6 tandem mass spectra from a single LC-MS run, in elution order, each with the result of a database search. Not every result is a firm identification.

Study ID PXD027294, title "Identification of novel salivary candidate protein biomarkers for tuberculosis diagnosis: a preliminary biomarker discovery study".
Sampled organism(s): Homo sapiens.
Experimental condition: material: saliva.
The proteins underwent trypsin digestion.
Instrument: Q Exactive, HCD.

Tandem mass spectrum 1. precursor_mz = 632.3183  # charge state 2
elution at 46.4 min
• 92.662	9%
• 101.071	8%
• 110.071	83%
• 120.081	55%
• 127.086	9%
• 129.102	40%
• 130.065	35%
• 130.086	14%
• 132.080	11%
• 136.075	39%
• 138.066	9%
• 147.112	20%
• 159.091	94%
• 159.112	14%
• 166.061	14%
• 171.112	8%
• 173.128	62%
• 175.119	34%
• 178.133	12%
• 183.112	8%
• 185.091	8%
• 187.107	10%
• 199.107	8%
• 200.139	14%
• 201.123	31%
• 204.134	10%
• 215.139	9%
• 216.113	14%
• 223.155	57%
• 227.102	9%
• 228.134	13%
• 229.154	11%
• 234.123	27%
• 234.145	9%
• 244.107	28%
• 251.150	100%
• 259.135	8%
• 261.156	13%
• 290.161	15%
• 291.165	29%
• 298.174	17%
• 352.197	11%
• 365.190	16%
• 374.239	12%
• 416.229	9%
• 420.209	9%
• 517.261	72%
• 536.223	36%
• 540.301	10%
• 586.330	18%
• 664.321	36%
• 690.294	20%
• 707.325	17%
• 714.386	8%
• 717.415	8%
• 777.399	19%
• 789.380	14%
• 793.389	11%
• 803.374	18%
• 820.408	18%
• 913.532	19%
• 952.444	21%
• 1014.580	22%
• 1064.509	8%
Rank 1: SLGWLK[Carbamyl]SNC[Carbamidomethyl]R - fairly confident
Backbone bonds with an ion: 5 of 9; Organism: Homo sapiens
Fragment matches:
• 92.662	9% (none)
• 101.071	8% (none)
• 110.071	83% (none)
• 120.081	55% (none)
• 127.086	9% (none)
• 129.102	40% (none)
• 130.065	35% (none)
• 130.086	14% (none)
• 132.080	11% (none)
• 136.075	39% (none)
• 138.066	9% (none)
• 147.112	20% (none)
• 159.091	94% (imm(W))
• 159.112	14% (none)
• 166.061	14% (none)
• 171.112	8% (none)
• 173.128	62% (a2)
• 175.119	34% (y1)
• 178.133	12% (none)
• 183.112	8% (b2-H2O)
• 185.091	8% (none)
• 187.107	10% (none)
• 199.107	8% (none)
• 200.139	14% (none)
• 201.123	31% (b2)
• 204.134	10% (none)
• 215.139	9% (none)
• 216.113	14% (none)
• 223.155	57% (none)
• 227.102	9% (none)
• 228.134	13% (none)
• 229.154	11% (none)
• 234.123	27% (none)
• 234.145	9% (none)
• 244.107	28% (none)
• 251.150	100% (none)
• 259.135	8% (none)
• 261.156	13% (none)
• 290.161	15% (none)
• 291.165	29% (none)
• 298.174	17% (none)
• 352.197	11% (none)
• 365.190	16% (none)
• 374.239	12% (none)
• 416.229	9% (none)
• 420.209	9% (none)
• 517.261	72% (none)
• 536.223	36% (y4)
• 540.301	10% (none)
• 586.330	18% (none)
• 664.321	36% (none)
• 690.294	20% (y5-NH3)
• 707.325	17% (y5)
• 714.386	8% (none)
• 717.415	8% (none)
• 777.399	19% (none)
• 789.380	14% (none)
• 793.389	11% (none)
• 803.374	18% (y6-NH3)
• 820.408	18% (y6)
• 913.532	19% (none)
• 952.444	21% (none)
• 1014.580	22% (none)
• 1064.509	8% (none)

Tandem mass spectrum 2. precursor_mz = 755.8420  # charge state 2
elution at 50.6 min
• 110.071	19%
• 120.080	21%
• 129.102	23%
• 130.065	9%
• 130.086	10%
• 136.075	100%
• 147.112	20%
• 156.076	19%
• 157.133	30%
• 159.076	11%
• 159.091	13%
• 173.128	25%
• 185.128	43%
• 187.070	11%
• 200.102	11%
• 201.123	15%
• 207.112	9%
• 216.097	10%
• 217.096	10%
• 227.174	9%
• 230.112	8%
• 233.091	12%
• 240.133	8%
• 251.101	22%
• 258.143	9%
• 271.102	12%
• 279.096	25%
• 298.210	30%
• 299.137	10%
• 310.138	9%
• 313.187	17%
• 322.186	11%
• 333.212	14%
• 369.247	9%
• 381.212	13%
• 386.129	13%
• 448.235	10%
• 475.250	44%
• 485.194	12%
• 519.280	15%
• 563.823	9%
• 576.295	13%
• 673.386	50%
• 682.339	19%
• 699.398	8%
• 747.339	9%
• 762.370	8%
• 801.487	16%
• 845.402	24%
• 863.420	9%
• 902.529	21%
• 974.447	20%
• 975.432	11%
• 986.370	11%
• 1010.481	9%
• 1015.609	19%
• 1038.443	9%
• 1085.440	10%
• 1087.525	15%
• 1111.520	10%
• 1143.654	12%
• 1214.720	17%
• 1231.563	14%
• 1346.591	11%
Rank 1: QPTVVGEEWVDDH - leaning
Fragment matches:
• 110.071	19% (imm(H))
• 120.080	21% (none)
• 129.102	23% (none)
• 130.065	9% (none)
• 130.086	10% (none)
• 136.075	100% (none)
• 147.112	20% (none)
• 156.076	19% (y1)
• 157.133	30% (none)
• 159.076	11% (none)
• 159.091	13% (imm(W))
• 173.128	25% (none)
• 185.128	43% (none)
• 187.070	11% (none)
• 200.102	11% (none)
• 201.123	15% (none)
• 207.112	9% (none)
• 216.097	10% (none)
• 217.096	10% (none)
• 227.174	9% (none)
• 230.112	8% (none)
• 233.091	12% (none)
• 240.133	8% (none)
• 251.101	22% (none)
• 258.143	9% (none)
• 271.102	12% (y2)
• 279.096	25% (none)
• 298.210	30% (none)
• 299.137	10% (none)
• 310.138	9% (b3-NH3)
• 313.187	17% (none)
• 322.186	11% (none)
• 333.212	14% (none)
• 369.247	9% (none)
• 381.212	13% (none)
• 386.129	13% (y3)
• 448.235	10% (none)
• 475.250	44% (none)
• 485.194	12% (y4)
• 519.280	15% (none)
• 563.823	9% (none)
• 576.295	13% (none)
• 673.386	50% (none)
• 682.339	19% (none)
• 699.398	8% (none)
• 747.339	9% (prec-NH3^2+)
• 762.370	8% (none)
• 801.487	16% (none)
• 845.402	24% (none)
• 863.420	9% (none)
• 902.529	21% (none)
• 974.447	20% (none)
• 975.432	11% (none)
• 986.370	11% (y8)
• 1010.481	9% (none)
• 1015.609	19% (none)
• 1038.443	9% (none)
• 1085.440	10% (y9)
• 1087.525	15% (none)
• 1111.520	10% (none)
• 1143.654	12% (none)
• 1214.720	17% (none)
• 1231.563	14% (none)
• 1346.591	11% (none)

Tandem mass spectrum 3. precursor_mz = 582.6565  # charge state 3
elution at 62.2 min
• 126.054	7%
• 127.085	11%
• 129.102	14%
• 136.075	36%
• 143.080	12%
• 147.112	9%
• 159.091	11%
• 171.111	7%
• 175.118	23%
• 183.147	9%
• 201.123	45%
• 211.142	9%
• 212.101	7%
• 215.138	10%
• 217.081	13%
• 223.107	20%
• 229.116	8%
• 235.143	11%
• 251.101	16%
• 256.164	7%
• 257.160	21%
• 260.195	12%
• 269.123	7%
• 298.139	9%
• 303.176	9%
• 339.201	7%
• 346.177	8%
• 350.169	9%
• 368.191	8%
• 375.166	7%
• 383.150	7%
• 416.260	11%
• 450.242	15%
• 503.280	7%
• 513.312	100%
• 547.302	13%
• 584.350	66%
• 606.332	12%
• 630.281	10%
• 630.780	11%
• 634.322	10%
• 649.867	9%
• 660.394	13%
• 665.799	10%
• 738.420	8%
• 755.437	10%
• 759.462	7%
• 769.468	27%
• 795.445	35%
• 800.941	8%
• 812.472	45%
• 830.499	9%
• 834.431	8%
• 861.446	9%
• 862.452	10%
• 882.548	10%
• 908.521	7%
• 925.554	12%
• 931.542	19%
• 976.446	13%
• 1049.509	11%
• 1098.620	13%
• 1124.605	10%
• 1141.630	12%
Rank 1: AALSYVSEIGK[Carbamyl]APLQR - fairly confident
Backbone bonds with an ion: 10 of 15; Organism: Homo sapiens
Fragment matches:
• 126.054	7% (none)
• 127.085	11% (none)
• 129.102	14% (none)
• 136.075	36% (imm(Y))
• 143.080	12% (b2)
• 147.112	9% (none)
• 159.091	11% (none)
• 171.111	7% (int. IG)
• 175.118	23% (y1)
• 183.147	9% (int. PL-CO)
• 201.123	45% (int. LS)
• 211.142	9% (int. PL)
• 212.101	7% (none)
• 215.138	10% (none)
• 217.081	13% (int. SE)
• 223.107	20% (int. SY-CO)
• 229.116	8% (none)
• 235.143	11% (none)
• 251.101	16% (int. SY)
• 256.164	7% (b3)
• 257.160	21% (y4^2+)
• 260.195	12% (none)
• 269.123	7% (none)
• 298.139	9% (none)
• 303.176	9% (y2)
• 339.201	7% (int. PLQ)
• 346.177	8% (none)
• 350.169	9% (int. SYV)
• 368.191	8% (none)
• 375.166	7% (none)
• 383.150	7% (none)
• 416.260	11% (y3)
• 450.242	15% (none)
• 503.280	7% (none)
• 513.312	100% (y4)
• 547.302	13% (none)
• 584.350	66% (y5)
• 606.332	12% (none)
• 630.281	10% (none)
• 630.780	11% (none)
• 634.322	10% (none)
• 649.867	9% (none)
• 660.394	13% (none)
• 665.799	10% (none)
• 738.420	8% (y6-NH3)
• 755.437	10% (none)
• 759.462	7% (none)
• 769.468	27% (none)
• 795.445	35% (y7-NH3)
• 800.941	8% (none)
• 812.472	45% (y7)
• 830.499	9% (none)
• 834.431	8% (none)
• 861.446	9% (none)
• 862.452	10% (none)
• 882.548	10% (none)
• 908.521	7% (y8-NH3)
• 925.554	12% (y8)
• 931.542	19% (none)
• 976.446	13% (none)
• 1049.509	11% (none)
• 1098.620	13% (none)
• 1124.605	10% (y10-NH3)
• 1141.630	12% (y10)

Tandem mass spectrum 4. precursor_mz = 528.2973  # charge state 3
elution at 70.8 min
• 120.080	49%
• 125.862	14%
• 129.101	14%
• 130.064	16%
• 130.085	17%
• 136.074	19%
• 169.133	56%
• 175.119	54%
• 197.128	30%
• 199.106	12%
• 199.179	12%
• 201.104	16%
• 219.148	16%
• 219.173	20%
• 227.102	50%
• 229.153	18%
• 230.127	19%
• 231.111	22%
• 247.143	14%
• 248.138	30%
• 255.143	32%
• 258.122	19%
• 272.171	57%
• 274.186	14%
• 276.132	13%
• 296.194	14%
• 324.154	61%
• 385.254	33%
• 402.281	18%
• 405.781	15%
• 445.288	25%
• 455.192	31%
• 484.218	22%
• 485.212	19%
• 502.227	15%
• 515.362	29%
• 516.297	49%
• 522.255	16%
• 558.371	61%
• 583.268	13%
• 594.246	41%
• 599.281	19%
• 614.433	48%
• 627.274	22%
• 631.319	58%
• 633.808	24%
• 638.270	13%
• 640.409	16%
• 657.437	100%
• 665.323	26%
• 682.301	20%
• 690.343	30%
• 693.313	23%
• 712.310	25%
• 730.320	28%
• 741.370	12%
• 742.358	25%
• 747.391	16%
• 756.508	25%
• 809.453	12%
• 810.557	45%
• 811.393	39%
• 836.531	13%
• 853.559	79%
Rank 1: QFPEPMPVVLK[Carbamyl]VR - fairly confident
Backbone bonds with an ion: 10 of 12; Organism: Homo sapiens
Fragment matches:
• 120.080	49% (imm(F))
• 125.862	14% (none)
• 129.101	14% (none)
• 130.064	16% (none)
• 130.085	17% (none)
• 136.074	19% (none)
• 169.133	56% (none)
• 175.119	54% (y1)
• 197.128	30% (none)
• 199.106	12% (none)
• 199.179	12% (none)
• 201.104	16% (none)
• 219.148	16% (none)
• 219.173	20% (none)
• 227.102	50% (none)
• 229.153	18% (none)
• 230.127	19% (none)
• 231.111	22% (none)
• 247.143	14% (none)
• 248.138	30% (a2)
• 255.143	32% (none)
• 258.122	19% (b2-H2O)
• 272.171	57% (none)
• 274.186	14% (y2)
• 276.132	13% (b2)
• 296.194	14% (int. PVV)
• 324.154	61% (int. PEP)
• 385.254	33% (none)
• 402.281	18% (none)
• 405.781	15% (none)
• 445.288	25% (y3)
• 455.192	31% (int. PEPM)
• 484.218	22% (b4-H2O)
• 485.212	19% (none)
• 502.227	15% (b4)
• 515.362	29% (none)
• 516.297	49% (none)
• 522.255	16% (none)
• 558.371	61% (y4)
• 583.268	13% (none)
• 594.246	41% (none)
• 599.281	19% (b5)
• 614.433	48% (none)
• 627.274	22% (none)
• 631.319	58% (none)
• 633.808	24% (none)
• 638.270	13% (none)
• 640.409	16% (y5-NH3)
• 657.437	100% (y5)
• 665.323	26% (none)
• 682.301	20% (none)
• 690.343	30% (none)
• 693.313	23% (none)
• 712.310	25% (b6-H2O)
• 730.320	28% (b6)
• 741.370	12% (none)
• 742.358	25% (none)
• 747.391	16% (none)
• 756.508	25% (y6)
• 809.453	12% (none)
• 810.557	45% (none)
• 811.393	39% (none)
• 836.531	13% (y7-NH3)
• 853.559	79% (y7)

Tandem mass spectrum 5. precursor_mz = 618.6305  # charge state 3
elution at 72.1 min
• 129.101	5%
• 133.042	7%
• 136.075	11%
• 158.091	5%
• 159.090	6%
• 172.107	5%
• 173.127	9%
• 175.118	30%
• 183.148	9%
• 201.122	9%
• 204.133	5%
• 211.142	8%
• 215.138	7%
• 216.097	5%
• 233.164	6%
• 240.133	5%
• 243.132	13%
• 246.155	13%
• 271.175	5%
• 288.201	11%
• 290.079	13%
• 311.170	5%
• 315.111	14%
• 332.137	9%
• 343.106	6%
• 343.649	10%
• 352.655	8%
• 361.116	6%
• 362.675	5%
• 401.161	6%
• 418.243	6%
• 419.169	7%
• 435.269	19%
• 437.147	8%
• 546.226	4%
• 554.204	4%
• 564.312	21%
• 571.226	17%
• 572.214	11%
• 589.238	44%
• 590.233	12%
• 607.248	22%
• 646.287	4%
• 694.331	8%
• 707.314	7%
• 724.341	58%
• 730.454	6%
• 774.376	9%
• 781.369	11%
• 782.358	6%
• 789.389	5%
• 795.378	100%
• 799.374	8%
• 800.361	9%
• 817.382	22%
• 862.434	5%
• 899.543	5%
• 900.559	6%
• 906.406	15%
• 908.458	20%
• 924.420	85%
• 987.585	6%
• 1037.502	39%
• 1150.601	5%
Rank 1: [Carbamyl]-KC[Carbamidomethyl]STSPLLEAC[Carbamidomethyl]EFLR - fairly confident
Backbone bonds with an ion: 13 of 14; Organism: Homo sapiens
Fragment matches:
• 129.101	5% (none)
• 133.042	7% (imm(C(cam)))
• 136.075	11% (none)
• 158.091	5% (y1-NH3)
• 159.090	6% (none)
• 172.107	5% (b1)
• 173.127	9% (none)
• 175.118	30% (y1)
• 183.148	9% (int. PL-CO)
• 201.122	9% (none)
• 204.133	5% (none)
• 211.142	8% (int. PL)
• 215.138	7% (int. LE-CO)
• 216.097	5% (none)
• 233.164	6% (none)
• 240.133	5% (none)
• 243.132	13% (int. LE)
• 246.155	13% (none)
• 271.175	5% (y2-NH3)
• 288.201	11% (y2)
• 290.079	13% (int. C[Carbamidomethyl]E)
• 311.170	5% (none)
• 315.111	14% (b2-NH3)
• 332.137	9% (b2)
• 343.106	6% (int. EAC[Carbamidomethyl]-H2O)
• 343.649	10% (b6-H2O^2+)
• 352.655	8% (b6^2+)
• 361.116	6% (int. EAC[Carbamidomethyl])
• 362.675	5% (y5^2+)
• 401.161	6% (b3-H2O)
• 418.243	6% (y3-NH3)
• 419.169	7% (b3)
• 435.269	19% (y3)
• 437.147	8% (int. C[Carbamidomethyl]EF)
• 546.226	4% (none)
• 554.204	4% (none)
• 564.312	21% (y4)
• 571.226	17% (none)
• 572.214	11% (none)
• 589.238	44% (b5-H2O)
• 590.233	12% (none)
• 607.248	22% (b5)
• 646.287	4% (none)
• 694.331	8% (none)
• 707.314	7% (y5-NH3)
• 724.341	58% (y5)
• 730.454	6% (none)
• 774.376	9% (none)
• 781.369	11% (none)
• 782.358	6% (none)
• 789.389	5% (a7)
• 795.378	100% (y6)
• 799.374	8% (b7-H2O)
• 800.361	9% (b7-NH3)
• 817.382	22% (b7)
• 862.434	5% (none)
• 899.543	5% (none)
• 900.559	6% (none)
• 906.406	15% (y7-H2O)
• 908.458	20% (none)
• 924.420	85% (y7)
• 987.585	6% (none)
• 1037.502	39% (y8)
• 1150.601	5% (none)

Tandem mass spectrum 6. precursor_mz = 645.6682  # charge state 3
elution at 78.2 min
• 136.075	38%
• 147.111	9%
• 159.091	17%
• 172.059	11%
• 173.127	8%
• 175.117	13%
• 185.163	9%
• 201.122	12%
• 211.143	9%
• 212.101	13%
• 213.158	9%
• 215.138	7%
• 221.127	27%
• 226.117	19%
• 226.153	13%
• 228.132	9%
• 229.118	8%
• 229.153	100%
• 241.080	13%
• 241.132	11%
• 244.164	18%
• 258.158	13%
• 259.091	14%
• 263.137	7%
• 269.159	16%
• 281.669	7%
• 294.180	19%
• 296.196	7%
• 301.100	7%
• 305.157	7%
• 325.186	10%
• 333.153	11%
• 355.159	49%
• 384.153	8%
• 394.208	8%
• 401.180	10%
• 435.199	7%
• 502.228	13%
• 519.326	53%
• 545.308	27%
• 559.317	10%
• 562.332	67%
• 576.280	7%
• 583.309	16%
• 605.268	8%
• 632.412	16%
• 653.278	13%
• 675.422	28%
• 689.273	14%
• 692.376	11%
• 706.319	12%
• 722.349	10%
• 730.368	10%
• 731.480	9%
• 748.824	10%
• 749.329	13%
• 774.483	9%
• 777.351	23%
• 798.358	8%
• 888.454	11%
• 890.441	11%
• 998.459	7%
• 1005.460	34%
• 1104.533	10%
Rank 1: TFGTFSVEEYVLPK[Carbamyl]FK - tentative
Fragment matches:
• 136.075	38% (imm(Y))
• 147.111	9% (y1)
• 159.091	17% (none)
• 172.059	11% (none)
• 173.127	8% (none)
• 175.117	13% (none)
• 185.163	9% (none)
• 201.122	12% (none)
• 211.143	9% (none)
• 212.101	13% (none)
• 213.158	9% (none)
• 215.138	7% (none)
• 221.127	27% (a2)
• 226.117	19% (none)
• 226.153	13% (none)
• 228.132	9% (none)
• 229.118	8% (none)
• 229.153	100% (none)
• 241.080	13% (none)
• 241.132	11% (none)
• 244.164	18% (none)
• 258.158	13% (none)
• 259.091	14% (none)
• 263.137	7% (none)
• 269.159	16% (none)
• 281.669	7% (y4^2+)
• 294.180	19% (y2)
• 296.196	7% (none)
• 301.100	7% (none)
• 305.157	7% (none)
• 325.186	10% (none)
• 333.153	11% (none)
• 355.159	49% (none)
• 384.153	8% (none)
• 394.208	8% (none)
• 401.180	10% (none)
• 435.199	7% (none)
• 502.228	13% (none)
• 519.326	53% (none)
• 545.308	27% (y4-NH3)
• 559.317	10% (none)
• 562.332	67% (y4)
• 576.280	7% (none)
• 583.309	16% (none)
• 605.268	8% (none)
• 632.412	16% (none)
• 653.278	13% (none)
• 675.422	28% (y5)
• 689.273	14% (none)
• 692.376	11% (none)
• 706.319	12% (none)
• 722.349	10% (b7-H2O)
• 730.368	10% (none)
• 731.480	9% (none)
• 748.824	10% (none)
• 749.329	13% (none)
• 774.483	9% (y6)
• 777.351	23% (none)
• 798.358	8% (none)
• 888.454	11% (none)
• 890.441	11% (none)
• 998.459	7% (none)
• 1005.460	34% (none)
• 1104.533	10% (none)